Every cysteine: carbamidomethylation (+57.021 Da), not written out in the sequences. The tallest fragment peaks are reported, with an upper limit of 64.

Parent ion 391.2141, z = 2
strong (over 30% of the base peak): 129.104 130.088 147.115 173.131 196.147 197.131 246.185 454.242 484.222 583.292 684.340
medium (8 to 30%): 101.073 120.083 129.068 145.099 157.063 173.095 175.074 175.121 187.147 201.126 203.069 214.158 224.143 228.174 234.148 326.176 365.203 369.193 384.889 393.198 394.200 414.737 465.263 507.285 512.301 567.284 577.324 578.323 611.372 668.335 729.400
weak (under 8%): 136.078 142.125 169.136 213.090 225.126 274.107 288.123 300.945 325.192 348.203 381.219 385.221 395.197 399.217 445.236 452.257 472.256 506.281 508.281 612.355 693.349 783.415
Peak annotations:
* 147.115 = y1 +K
* 234.148 = y2 +S
* 381.219 = y3 +F
* 452.257 = y4 +A
* 567.284 = y5 +D
* 668.335 = y6 +T
* 129.104 = y1-H2O
* 130.088 = y1-NH3
* 197.131 = b2-H2O
* 187.147 = a2
* 288.123 = internal-TDA
* 120.083 = immonium F
Best match: ITDAFSK
Confidence: near certain, 99%
Mods: none
Theoretical neutral mass: 780.4018 Da
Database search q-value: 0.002
Protein match: 6-phosphogluconate dehydrogenase, decarboxylating (gndA, A0A1D2LDY5)
Precursor neutral mass: 780.414 Da
Stretches of unproven order: none

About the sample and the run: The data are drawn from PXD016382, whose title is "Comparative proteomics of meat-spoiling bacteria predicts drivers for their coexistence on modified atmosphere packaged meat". Experimental condition: material: bacterial cells; medium: meat simulation medium; time: exponential growth phase. Digested with trypsin. Instrument: Q Exactive HF-X (fragmentation by HCD).